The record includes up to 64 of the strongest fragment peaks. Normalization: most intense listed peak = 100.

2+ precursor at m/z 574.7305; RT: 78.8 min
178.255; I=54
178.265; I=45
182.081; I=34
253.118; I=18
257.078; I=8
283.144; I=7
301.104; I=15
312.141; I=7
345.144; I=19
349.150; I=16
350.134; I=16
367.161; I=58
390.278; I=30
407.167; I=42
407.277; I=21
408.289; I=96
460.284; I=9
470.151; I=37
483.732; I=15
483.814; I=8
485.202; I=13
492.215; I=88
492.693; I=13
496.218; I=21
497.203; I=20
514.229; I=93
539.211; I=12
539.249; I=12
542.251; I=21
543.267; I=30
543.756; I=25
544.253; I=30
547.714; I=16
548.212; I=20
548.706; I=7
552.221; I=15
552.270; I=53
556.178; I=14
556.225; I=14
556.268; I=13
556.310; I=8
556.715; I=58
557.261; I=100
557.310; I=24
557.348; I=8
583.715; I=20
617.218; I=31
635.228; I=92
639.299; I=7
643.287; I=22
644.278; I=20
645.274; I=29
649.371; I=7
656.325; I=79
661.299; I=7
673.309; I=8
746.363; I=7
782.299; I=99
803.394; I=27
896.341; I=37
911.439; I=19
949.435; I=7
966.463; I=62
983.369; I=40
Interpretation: EENDFFNSF
Confidence in the match: confident, 99%
Chemical formula: C52H65N11O19
Precursor error: +0.5 ppm
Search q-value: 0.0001
Source protein: PHD finger protein 3 (PHF3, Q92576)
Location: 1394-1402
Measured neutral mass: 1147.446 Da
Matched peaks:
178.255; I=54 unassigned
178.265; I=45 unassigned
182.081; I=34 unassigned
253.118; I=18 y2
257.078; I=8 unassigned
283.144; I=7 unassigned
301.104; I=15 unassigned
312.141; I=7 unassigned
345.144; I=19 a3
349.150; I=16 y3-H2O
350.134; I=16 y3-NH3
367.161; I=58 y3
390.278; I=30 unassigned
407.167; I=42 unassigned
407.277; I=21 unassigned
408.289; I=96 unassigned
460.284; I=9 unassigned
470.151; I=37 b4-H2O
483.732; I=15 unassigned
483.814; I=8 unassigned
485.202; I=13 unassigned
492.215; I=88 unassigned
492.693; I=13 unassigned
496.218; I=21 y4-H2O
497.203; I=20 y4-NH3
514.229; I=93 y4
539.211; I=12 unassigned
539.249; I=12 unassigned
542.251; I=21 unassigned
543.267; I=30 unassigned
543.756; I=25 unassigned
544.253; I=30 unassigned
547.714; I=16 unassigned
548.212; I=20 unassigned
548.706; I=7 unassigned
552.221; I=15 unassigned
552.270; I=53 unassigned
556.178; I=14 unassigned
556.225; I=14 unassigned
556.268; I=13 unassigned
556.310; I=8 unassigned
556.715; I=58 unassigned
557.261; I=100 unassigned
557.310; I=24 unassigned
557.348; I=8 unassigned
583.715; I=20 unassigned
617.218; I=31 b5-H2O
635.228; I=92 b5
639.299; I=7 unassigned
643.287; I=22 y5-H2O
644.278; I=20 unassigned
645.274; I=29 unassigned
649.371; I=7 unassigned
656.325; I=79 unassigned
661.299; I=7 y5
673.309; I=8 unassigned
746.363; I=7 unassigned
782.299; I=99 b6
803.394; I=27 unassigned
896.341; I=37 b7
911.439; I=19 unassigned
949.435; I=7 unassigned
966.463; I=62 unassigned
983.369; I=40 b8

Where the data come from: The sample analysed here came from Homo sapiens. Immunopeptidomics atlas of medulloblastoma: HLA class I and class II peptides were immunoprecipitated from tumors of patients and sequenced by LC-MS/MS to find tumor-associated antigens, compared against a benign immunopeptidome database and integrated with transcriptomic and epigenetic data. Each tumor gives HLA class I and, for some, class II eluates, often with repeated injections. Sample details: material: brain tumor tissue; clinical group: medulloblastoma; extract: HLA class I immunoprecipitation (W6/32). The spectra come from peptides that were not subjected to protease digestion. Spectra were recorded on Orbitrap Fusion Lumos using CID fragmentation.